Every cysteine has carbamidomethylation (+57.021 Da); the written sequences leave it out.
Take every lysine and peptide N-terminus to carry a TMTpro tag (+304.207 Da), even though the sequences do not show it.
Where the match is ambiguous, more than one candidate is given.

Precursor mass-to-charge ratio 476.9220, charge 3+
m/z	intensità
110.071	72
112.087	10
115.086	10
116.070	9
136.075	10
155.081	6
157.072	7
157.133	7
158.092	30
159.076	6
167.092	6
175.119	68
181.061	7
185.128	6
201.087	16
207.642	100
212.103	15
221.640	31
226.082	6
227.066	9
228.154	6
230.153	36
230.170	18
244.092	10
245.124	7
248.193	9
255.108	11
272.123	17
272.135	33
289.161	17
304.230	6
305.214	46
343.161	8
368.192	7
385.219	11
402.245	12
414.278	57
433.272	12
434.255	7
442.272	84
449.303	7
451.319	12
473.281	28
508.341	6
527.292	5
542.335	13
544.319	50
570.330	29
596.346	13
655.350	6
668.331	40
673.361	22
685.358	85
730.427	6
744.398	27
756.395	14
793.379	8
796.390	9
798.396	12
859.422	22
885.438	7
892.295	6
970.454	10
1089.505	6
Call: HQDAEAAINR (confidence 99%)
Mods: only the fixed ones | Elemental formula: C53[13C]7H98N18[15N]2O20 | Monoisotopic mass: 1427.7442 Da | Intensity explained: 69% | Bonds covered: 9 of 9 | Organism: Mus musculus | Neutral mass: 1427.744 Da
Ion assignments: 685.358 is b3 | 442.272 is b1 | 110.071 is Imm-H | 175.119 is y1 | 414.278 is a1 | 544.319 is y5 | 305.214 is whole tag | 668.331 is b3-NH3 | 272.135 is y2-NH3 | 221.640 is b1^2 | 158.092 is y1-NH3 | 570.330 is b2 | 473.281 is y4 | 744.398 is y7 | 673.361 is y6 | 859.422 is y8 | 289.161 is y2 | 272.123 is internal AEA | 201.087 is internal AE | 756.395 is b4 | 542.335 is a2 | 402.245 is y3 | 385.219 is y3-NH3 | 112.087 is Imm-R-NH3 | 970.454 is y9-NH3 | 244.092 is internal QD | 343.161 is internal AEAA | 157.133 is internal AI-CO | 885.438 is b5 | 655.350 is y6-H2O | 185.128 is internal AI | 527.292 is y5-NH3

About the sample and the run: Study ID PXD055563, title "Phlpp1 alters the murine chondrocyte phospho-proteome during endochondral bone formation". Organism of origin: Mus musculus. Protease for the digest: trypsin. Instrument | Orbitrap Fusion Lumos.